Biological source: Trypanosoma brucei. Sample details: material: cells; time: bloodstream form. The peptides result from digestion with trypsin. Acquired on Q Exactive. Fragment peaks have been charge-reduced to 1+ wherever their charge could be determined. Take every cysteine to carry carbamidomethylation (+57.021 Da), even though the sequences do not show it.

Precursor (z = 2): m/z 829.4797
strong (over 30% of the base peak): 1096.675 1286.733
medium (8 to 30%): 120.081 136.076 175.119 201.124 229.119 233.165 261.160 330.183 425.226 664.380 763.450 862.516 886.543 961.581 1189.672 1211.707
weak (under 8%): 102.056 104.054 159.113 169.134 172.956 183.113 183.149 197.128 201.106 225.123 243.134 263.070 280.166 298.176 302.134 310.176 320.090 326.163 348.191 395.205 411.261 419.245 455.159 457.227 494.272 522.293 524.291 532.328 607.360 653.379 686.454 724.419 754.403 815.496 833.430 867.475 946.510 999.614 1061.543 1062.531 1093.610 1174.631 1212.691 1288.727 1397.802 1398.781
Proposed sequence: FISVDPLAETLALLR
Conf.: confident, 99%
Close rivals: none
Mods: none | Formula: C77H128N18O22 | Theoretical neutral mass: 1656.9451 Da | Bonds covered: 9 of 14 | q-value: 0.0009 | Precursor neutral mass: 1656.945 Da | Cleavage: one end was not made by the enzyme | Order not fixed by the main ion series: F1-I2, T10-L14
Identified fragments:
- 1096.675: y10
- 233.165: a2
- 120.081: imm. F
- 1211.707: y11
- 261.160: b2
- 175.119: y1
- 886.543: y8
- 330.183: b3-H2O
- 1397.802: y13
- 302.134: internal-SVD
- 815.496: y7
- 348.191: b3
- 102.056: imm. E
- 686.454: y6
- 754.403: b7-H2O
- 999.614: y9